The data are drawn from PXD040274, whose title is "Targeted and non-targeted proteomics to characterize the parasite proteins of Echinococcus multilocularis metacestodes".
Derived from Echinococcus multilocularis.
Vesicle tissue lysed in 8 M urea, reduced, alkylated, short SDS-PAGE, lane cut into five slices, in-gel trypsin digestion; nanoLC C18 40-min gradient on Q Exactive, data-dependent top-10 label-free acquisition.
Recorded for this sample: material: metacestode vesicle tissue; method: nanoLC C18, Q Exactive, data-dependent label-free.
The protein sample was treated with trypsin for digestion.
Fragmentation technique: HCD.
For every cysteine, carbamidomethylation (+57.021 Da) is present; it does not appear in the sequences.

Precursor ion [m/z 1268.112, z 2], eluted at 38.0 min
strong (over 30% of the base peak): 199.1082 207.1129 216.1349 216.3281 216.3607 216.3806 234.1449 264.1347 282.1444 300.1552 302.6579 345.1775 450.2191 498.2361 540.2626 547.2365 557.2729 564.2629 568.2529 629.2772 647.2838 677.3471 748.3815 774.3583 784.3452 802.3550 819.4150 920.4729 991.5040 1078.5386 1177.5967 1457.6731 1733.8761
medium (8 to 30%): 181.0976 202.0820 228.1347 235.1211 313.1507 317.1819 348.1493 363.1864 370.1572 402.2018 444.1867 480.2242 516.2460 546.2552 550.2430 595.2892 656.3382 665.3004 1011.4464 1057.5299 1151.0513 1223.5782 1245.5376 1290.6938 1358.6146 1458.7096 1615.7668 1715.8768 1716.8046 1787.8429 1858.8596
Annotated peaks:
- y2, 234.14
- y5, 564.26
- y17, 1733.88
- b7, 802.36
- PTT-H2O internal, 282.14
- y4, 450.22
- a7, 774.36
- y6, 677.35
- y11, 1078.54
- y7, 748.38
- PTTMH internal, 568.25
- b6-H2O, 647.28
- a2, 207.11
- b7-H2O, 784.35
- y9, 920.47
- y3-H2O, 345.18
- PT internal, 199.11
- PTT internal, 300.16
- y2-H2O, 216.13
- y5-NH3, 547.24
- y12, 1177.60
- b13, 1457.67
- y10, 991.50
- PMSQL internal, 557.27
- y8, 819.42
- b5-H2O, 516.25
- b12, 1358.61
- y13, 1290.69
- PT-H2O internal, 181.10
- y5-H2O, 546.26
- y17-H2O, 1715.88
- b16, 1716.80
- b17, 1787.84
- LN internal, 228.13
- PMSQLV internal, 656.34
- y3, 363.19
- y22^2+, 1151.05
- NS internal, 202.08
- b15, 1615.77
- b11, 1245.54
- b6, 665.30
- b18, 1858.86
Rank 1: SFPTTMHPMSQLVSATAALNSESK (very high)
PTMs: none; Formula: C108H175N29O37S2; Calculated monoisotopic mass: 2534.2145 Da; Bond coverage: 15 of 23; Protein: Citrate synthase (EmuJ_001028500, A0A068YK77); Location: 158-181; Protein's organism: Echinococcus multilocularis; Precursor neutral mass: 2534.209 Da; Stretches of unproven order: S1-F2, P3-M6, P8-Q11, S23-K24